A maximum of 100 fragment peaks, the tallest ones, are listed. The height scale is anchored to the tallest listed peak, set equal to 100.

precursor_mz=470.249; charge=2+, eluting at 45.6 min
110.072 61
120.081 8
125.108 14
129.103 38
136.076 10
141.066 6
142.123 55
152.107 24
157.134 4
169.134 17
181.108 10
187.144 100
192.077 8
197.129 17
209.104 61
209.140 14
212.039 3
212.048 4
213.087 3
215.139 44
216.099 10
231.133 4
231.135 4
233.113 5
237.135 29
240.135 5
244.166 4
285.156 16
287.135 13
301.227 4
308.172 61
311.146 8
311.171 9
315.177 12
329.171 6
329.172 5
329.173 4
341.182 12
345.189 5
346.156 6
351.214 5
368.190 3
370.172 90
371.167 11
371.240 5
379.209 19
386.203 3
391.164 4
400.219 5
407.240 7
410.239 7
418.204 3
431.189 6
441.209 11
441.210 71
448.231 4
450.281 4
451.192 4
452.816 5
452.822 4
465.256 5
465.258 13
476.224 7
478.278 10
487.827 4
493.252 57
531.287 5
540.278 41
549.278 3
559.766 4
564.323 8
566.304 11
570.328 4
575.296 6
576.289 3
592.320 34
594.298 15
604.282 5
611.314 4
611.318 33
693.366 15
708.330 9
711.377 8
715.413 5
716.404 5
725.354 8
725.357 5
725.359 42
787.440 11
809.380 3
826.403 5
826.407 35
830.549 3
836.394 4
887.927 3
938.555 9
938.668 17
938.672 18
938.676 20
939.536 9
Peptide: LTNAVAHVD (prob. 0.99)
Modified residues: none
Backbone bonds with an ion: 7 of 8
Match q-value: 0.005
Protein match: Hemoglobin subunit alpha (HBA1, P69905)
Protein positions: 67-75
Measured neutral mass: 938.483 Da
Order not shown by the fragments: V8-D9
What each peak is:
- imm(H), 110.072
- a2+, 187.144
- b2-H2O+, 197.129
- b2+, 215.139
- y2+, 233.113
- internal-NAV, 285.156
- internal-TNA, 287.135
- internal-VAH, 308.172
- b3-H2O+, 311.171
- b7-H2O++, 345.189
- y3+, 370.172
- internal-AVAH, 379.209
- internal-TNAV, 386.203
- b4+, 400.219
- internal-VAHV, 407.240
- y4+, 441.210
- y5+, 540.278
- b6+, 570.328
- y6+, 611.314
- y7-NH3+, 708.330
- y7+, 725.357
- y8-NH3+, 809.380
- y8+, 826.407

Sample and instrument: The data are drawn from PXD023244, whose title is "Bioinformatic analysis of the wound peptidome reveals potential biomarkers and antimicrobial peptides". The sample was obtained from Homo sapiens. Sample details: material: wound fluid; method: Q Exactive HF-X, label free, data-dependent acquisition. Enzyme field: none; sample not digested.